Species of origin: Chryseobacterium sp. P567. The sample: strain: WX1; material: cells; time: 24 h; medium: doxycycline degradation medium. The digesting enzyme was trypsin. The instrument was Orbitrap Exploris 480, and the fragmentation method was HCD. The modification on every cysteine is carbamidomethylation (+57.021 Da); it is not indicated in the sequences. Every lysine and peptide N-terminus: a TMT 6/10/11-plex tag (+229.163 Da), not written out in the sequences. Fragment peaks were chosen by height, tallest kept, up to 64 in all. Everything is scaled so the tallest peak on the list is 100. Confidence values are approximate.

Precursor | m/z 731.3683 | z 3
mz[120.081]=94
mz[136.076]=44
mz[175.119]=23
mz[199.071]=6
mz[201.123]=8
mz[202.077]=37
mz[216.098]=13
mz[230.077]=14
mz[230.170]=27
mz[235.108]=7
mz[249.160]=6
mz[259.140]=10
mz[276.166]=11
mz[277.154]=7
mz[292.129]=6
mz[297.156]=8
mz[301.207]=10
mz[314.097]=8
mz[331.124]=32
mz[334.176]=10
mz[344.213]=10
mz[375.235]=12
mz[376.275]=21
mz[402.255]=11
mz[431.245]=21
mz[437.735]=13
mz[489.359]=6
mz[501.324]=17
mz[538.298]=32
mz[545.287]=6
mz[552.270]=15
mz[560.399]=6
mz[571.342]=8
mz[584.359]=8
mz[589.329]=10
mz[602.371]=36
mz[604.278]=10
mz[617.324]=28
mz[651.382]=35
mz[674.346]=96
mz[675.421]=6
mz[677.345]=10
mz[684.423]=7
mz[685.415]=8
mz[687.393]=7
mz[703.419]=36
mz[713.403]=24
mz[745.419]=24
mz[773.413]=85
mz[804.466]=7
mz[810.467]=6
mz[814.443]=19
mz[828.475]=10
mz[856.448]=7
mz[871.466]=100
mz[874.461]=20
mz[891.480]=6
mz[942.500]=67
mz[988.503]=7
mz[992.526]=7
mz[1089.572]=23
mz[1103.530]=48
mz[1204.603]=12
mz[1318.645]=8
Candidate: NSWGVTNDFAGYLYVTR
Match confidence: 50%
Next best: NSWGVTNDFAGYIYVTR - 50%
These differ only by I and L, which have the same mass.
Matched peaks (first sequence):
* 871.466 = y7
* 674.346 = b4
* 120.081 = imm(F)
* 773.413 = b5
* 942.500 = y8
* 1103.530 = b8
* 136.076 = imm(Y)
* 651.382 = y5
* 538.298 = y4
* 331.124 = int(TND)
* 617.324 = b3
* 230.170 = whole tag
* 745.419 = a5
* 1089.572 = y9
* 175.119 = y1
* 431.245 = b2
* 874.461 = b6
* 814.443 = y6
* 230.077 = int(ND)
* 216.098 = int(TN)
* 1204.603 = y10
* 375.235 = y3
* 276.166 = y2
* 334.176 = int(GYL)
* 259.140 = y2-NH3
* 344.213 = b1
* 589.329 = a3
* 201.123 = int(VT)
* 1318.645 = y11
* 277.154 = int(YL)
* 856.448 = b6-H2O
* 988.503 = b7
* 249.160 = int(YL-CO)
* 545.287 = y9 2+
* 292.129 = int(AGY)